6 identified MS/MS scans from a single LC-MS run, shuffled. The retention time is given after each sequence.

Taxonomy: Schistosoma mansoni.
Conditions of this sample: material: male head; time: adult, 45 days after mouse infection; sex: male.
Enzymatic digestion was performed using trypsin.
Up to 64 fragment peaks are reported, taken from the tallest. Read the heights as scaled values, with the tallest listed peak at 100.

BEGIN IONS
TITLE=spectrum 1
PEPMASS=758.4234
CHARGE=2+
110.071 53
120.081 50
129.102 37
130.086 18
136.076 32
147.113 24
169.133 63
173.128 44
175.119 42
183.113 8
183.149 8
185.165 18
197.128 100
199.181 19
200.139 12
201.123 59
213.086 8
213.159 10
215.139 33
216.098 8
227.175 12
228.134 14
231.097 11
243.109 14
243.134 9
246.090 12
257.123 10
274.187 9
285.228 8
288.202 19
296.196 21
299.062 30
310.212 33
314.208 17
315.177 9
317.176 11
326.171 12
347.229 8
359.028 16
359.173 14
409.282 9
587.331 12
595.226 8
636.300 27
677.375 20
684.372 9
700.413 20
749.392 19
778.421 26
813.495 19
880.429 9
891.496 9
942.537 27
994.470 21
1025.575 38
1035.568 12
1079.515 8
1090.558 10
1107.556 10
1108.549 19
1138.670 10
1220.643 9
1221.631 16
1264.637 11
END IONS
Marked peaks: 147.113 y(1)+, 347.229 y(3)+, 636.300 y(5)+, 749.392 y(6)+, 880.429 y(7)+, 994.470 y(8)+, 1107.556 y(9)+, 1220.643 y(10)+, 197.128 b(2)+, 296.196 b(3)+, 409.282 b(4)+, 129.102 y(1)-H2O+, 130.086 y(1)-NH3+, 169.133 a(2)+, 310.212 PVL internal, 359.173 LNM internal
Peptide call: VPVLLNMIC(+57.02)ESLK
Certainty: 90%
RT: 179.0 min

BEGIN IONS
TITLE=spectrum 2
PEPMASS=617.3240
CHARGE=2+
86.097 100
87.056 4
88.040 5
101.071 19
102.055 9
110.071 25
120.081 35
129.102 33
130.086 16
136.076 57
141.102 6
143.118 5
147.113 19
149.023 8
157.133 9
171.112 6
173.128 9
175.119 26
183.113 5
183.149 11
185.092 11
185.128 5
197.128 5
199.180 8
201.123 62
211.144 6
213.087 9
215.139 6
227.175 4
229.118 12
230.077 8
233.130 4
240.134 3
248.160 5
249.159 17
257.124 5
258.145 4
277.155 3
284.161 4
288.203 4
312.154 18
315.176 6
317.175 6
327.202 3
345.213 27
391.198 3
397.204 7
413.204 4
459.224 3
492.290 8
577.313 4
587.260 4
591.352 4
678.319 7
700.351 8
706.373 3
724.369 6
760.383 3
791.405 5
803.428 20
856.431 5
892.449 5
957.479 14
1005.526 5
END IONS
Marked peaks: 147.113 y(1)+, 248.160 y(2)+, 345.213 y(3)+, 591.352 y(5)+, 706.373 y(6)+, 803.428 y(7)+, 1005.526 y(9)+, 229.118 b(2)+, 129.102 y(1)-H2O+, 130.086 y(1)-NH3+, 327.202 y(3)-H2O+, 312.154 b(3)-H2O+, 413.204 b(4)-H2O+, 88.040 a(1)+, 201.123 a(2)+, 185.092 PD-CO internal, 197.128 IT-H2O internal, 213.087 PD internal, 215.139 IT internal, 459.224 PDVF internal, 86.097 imm(L/I), 120.081 imm(F)
Peptide call: DITTPDVFPTK
Certainty: 99%
RT: 98.9 min

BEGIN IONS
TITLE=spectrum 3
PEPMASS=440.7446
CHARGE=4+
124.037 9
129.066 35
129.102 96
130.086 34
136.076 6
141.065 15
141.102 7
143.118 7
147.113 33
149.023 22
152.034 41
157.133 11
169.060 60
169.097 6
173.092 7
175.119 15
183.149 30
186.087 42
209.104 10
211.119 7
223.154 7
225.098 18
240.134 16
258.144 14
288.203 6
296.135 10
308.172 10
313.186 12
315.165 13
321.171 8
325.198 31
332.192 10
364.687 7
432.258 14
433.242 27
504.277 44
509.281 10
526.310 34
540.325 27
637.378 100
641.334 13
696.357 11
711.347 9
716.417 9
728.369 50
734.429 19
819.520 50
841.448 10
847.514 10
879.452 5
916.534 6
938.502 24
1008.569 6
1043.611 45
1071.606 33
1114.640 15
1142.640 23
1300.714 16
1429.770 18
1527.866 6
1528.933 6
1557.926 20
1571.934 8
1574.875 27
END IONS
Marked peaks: 147.113 y(1)+, 332.192 y(3)+, 433.242 y(4)+, 504.277 y(5)+, 641.334 y(6)+, 321.171 y(6)++, 728.369 y(7)+, 364.687 y(7)++, 841.448 y(8)+, 938.502 y(9)+, 1574.875 y(15)+, 186.087 b(2)+, 129.102 y(1)-H2O+, 130.086 y(1)-NH3+, 258.144 y(2)-NH3+, 315.165 y(3)-NH3+, 711.347 y(7)-NH3+, 169.060 b(2)-NH3+, 296.135 SHA internal, 313.186 PSK internal, 325.198 PAR internal, 509.281 PARPS internal, 637.378 PARPSK internal
Peptide call: GQPARPSKPISHATGQK
Certainty: 99%
RT: 13.3 min

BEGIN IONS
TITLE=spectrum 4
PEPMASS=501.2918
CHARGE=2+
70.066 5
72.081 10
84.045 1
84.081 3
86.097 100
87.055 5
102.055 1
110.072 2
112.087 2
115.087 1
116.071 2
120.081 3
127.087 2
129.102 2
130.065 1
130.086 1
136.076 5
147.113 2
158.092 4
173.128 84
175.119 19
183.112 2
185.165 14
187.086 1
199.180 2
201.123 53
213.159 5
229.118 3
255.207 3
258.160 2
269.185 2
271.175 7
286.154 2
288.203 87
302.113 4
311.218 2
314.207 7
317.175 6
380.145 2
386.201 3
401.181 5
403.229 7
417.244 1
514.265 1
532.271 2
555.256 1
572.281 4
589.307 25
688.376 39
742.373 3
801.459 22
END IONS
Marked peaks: 175.119 y(1)+, 288.203 y(2)+, 403.229 y(3)+, 589.307 y(4)+, 688.376 y(5)+, 801.459 y(6)+, 201.123 b(2)+, 314.207 b(3)+, 158.092 y(1)-NH3+, 271.175 y(2)-NH3+, 386.201 y(3)-NH3+, 572.281 y(4)-NH3+, 286.154 y(4)-H2O++, 183.112 b(2)-H2O+, 173.128 a(2)+, 185.165 IV-CO internal, 213.159 IV internal, 229.118 DL internal, 302.113 WD internal, 401.181 VWD internal, 514.265 IVWD internal, 72.081 imm(V), 86.097 imm(L/I), 112.087 imm(R-NH3)
Peptide call: SLIVWDLR
Certainty: 99%
RT: 127.5 min

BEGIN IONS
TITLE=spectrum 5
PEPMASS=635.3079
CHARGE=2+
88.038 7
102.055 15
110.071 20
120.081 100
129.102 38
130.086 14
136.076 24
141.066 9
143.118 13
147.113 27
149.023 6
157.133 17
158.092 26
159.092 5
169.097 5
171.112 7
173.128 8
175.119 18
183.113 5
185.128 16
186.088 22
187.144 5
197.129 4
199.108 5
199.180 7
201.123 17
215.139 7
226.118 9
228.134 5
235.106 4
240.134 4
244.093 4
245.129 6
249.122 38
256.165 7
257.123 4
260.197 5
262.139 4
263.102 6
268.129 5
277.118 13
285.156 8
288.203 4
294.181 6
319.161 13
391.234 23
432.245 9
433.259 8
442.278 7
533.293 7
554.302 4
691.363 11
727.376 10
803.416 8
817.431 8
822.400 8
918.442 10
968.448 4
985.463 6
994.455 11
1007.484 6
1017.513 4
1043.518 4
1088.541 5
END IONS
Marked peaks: 147.113 y(1)+, 294.181 y(2)+, 391.234 y(3)+, 554.302 y(4)+, 985.463 y(8)+, 186.088 b(2)+, 285.156 b(3)+, 129.102 y(1)-H2O+, 130.086 y(1)-NH3+, 268.129 b(3)-NH3+, 158.092 a(2)+, 88.038 imm(D), 120.081 imm(F), 136.076 imm(Y)
Peptide call: NAVQDSTYPFK
Certainty: 99%
RT: 59.6 min

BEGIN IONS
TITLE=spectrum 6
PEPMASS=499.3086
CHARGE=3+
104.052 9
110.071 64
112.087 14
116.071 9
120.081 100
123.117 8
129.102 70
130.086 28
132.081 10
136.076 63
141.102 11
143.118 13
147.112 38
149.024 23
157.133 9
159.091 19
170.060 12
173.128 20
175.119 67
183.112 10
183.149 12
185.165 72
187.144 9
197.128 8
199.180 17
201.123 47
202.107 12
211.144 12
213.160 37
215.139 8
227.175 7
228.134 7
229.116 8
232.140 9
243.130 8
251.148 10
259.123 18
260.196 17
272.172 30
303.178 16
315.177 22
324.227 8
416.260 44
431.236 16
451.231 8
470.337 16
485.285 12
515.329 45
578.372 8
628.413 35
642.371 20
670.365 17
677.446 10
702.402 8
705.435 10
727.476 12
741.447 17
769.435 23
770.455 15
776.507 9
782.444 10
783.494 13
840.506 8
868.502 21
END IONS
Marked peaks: 175.119 y(1)+, 232.140 y(2)+, 303.178 y(3)+, 416.260 y(4)+, 515.329 y(5)+, 628.413 y(6)+, 727.476 y(7)+, 670.365 b(6)+, 769.435 b(7)+, 868.502 b(8)+, 197.128 b(2)-CH4SO+, 705.435 b(7)-CH4SO+, 642.371 a(6)+, 741.447 a(7)+, 840.506 a(8)+, 104.052 imm(M), 112.087 imm(R-NH3)
Peptide call: LM(+15.99)RPGVVVLVLAGR
Certainty: 99%
RT: 112.5 min